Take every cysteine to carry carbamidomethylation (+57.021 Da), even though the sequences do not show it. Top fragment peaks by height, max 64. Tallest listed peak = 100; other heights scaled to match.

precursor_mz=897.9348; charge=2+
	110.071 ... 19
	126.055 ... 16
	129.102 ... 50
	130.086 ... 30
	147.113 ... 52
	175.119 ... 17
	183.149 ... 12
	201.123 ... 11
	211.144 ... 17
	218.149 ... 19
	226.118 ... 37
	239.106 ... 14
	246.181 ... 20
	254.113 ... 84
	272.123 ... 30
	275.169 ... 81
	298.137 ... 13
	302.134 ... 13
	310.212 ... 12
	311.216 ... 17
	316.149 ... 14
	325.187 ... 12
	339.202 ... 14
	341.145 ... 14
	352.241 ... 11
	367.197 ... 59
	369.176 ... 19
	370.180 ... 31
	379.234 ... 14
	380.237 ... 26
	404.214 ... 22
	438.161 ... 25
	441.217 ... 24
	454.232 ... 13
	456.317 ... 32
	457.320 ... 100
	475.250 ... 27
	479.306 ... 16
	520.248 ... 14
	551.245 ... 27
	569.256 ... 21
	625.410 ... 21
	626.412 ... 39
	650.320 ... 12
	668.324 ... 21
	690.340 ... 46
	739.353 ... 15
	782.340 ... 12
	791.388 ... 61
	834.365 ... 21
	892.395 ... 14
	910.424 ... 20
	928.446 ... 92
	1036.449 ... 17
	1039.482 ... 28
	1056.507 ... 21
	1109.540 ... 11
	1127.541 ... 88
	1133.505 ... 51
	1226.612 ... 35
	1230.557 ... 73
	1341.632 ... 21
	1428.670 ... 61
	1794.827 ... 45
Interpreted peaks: 147.113 [y1 +K], 218.149 [y2 +A], 275.169 [y3 +G], 404.214 [y4 +E], 475.250 [y5 +A], 690.340 [y7 +SQ], 791.388 [y8 +T], 928.446 [y9 +H], 1056.507 [y10 +Q], 1127.541 [y11 +A], 1226.612 [y12 +V], 1341.632 [y13 +D], 1428.670 [y14 +S], 254.113 [b3 +D(-18.01)GV], 367.197 [b4 +I], 454.232 [b5 +S], 569.256 [b6 +D], 668.324 [b7 +V], 129.102 [y1-H2O], 130.086 [y1-NH3], 201.123 [y2-NH3], 1039.482 [y10-NH3], 520.248 [y10-NH3++], 1109.540 [y11-H2O], 551.245 [b6-H2O], 650.320 [b7-H2O], 226.118 [a3], 339.202 [a4], 298.137 [int(ISD-H2O)], 302.134 [int(SDV)], 316.149 [int(ISD)], 110.071 [imm H]
Proposed peptide: D(-18.01)GVISDVAQHTSQAEGAK - probable, 85%
Mods: dehydration on D1 | Elemental formula: C74H119N23O29 | Error: +0.4 ppm | Cleavages seen: 14 of 17 | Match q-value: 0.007 | Neutral mass: 1793.855 Da | Stretches of unproven order: D1-V3, S12-Q13

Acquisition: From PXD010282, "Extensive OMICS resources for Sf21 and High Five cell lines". The study covers Spodoptera frugiperda and Trichoplusia ni. Sample details: strain: Sf21; material: cells; extract: tryptic peptides, high pH reversed-phase prefractionated; method: MaxQuant Andromeda peak list, HCD FTMS. Protein cleavage by trypsin. Multiply charged fragments may be listed at their singly charged m/z, since the data were charge-deconvoluted.